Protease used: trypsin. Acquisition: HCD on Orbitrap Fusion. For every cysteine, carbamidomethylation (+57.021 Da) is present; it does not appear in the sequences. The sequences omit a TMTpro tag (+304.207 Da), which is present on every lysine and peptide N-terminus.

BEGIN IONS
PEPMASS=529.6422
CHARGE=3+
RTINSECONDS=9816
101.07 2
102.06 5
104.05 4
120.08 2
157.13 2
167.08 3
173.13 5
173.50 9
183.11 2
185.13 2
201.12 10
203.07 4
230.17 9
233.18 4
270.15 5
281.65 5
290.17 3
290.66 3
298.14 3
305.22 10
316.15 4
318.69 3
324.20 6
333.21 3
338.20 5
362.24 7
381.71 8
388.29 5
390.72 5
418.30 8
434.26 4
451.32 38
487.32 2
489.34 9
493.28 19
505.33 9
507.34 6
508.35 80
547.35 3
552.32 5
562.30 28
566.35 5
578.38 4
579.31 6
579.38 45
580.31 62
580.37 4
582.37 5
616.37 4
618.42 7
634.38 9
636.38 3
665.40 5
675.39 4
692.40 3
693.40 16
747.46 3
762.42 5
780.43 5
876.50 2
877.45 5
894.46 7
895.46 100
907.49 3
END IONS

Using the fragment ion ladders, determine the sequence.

Taking the precursor at m/z 529.6422 with its charge of 3+, we get a neutral mass of 1585.905 Da.

In the y series, reading runs from the C-terminus and begins at water plus a proton (19.018):
y1 451.32: +432.30 = K(+304.21)
y2 508.35: +57.03 = G
y3 579.38: +71.03 = A
From the final y ion to the full peptide (MH+): 1007.53 = an unread stretch

Beginning at a proton (1.007), read the b ions from the N-terminus:
b1 362.24: +361.23 = G with the terminal +304.21
b2 493.28: +131.04 = M
b3 580.31: +87.03 = S
b4 693.40: +113.09 = L/I
b5 780.43: +87.03 = S
b6 895.46: +115.03 = D

b 895.46 plus y 579.38 differs from the neutral mass plus two protons by 113.08 = L/I

Assigned peptide GMSISDLAGK, theoretical mass 1585.899 Da. Telling L from I takes more than these masses.

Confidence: high, 99%
What each peak is: 451.32 = y(1), 508.35 = y(2), 579.38 = y(3), 362.24 = b(1), 493.28 = b(2), 580.31 = b(3), 693.40 = b(4), 780.43 = b(5), 895.46 = b(6), 562.30 = b(3)-H2O, 675.39 = b(4)-H2O, 762.42 = b(5)-H2O, 877.45 = b(6)-H2O, 552.32 = a(3), 665.40 = a(4), 157.13 = LA-CO internal, 173.13 = SI-CO internal, 183.11 = SI-H2O internal, 185.13 = LA internal, 201.12 = SI internal, 203.07 = SD internal, 298.14 = ISD-H2O internal, 316.15 = ISD internal, 104.05 = imm. M, 305.22 = tag ion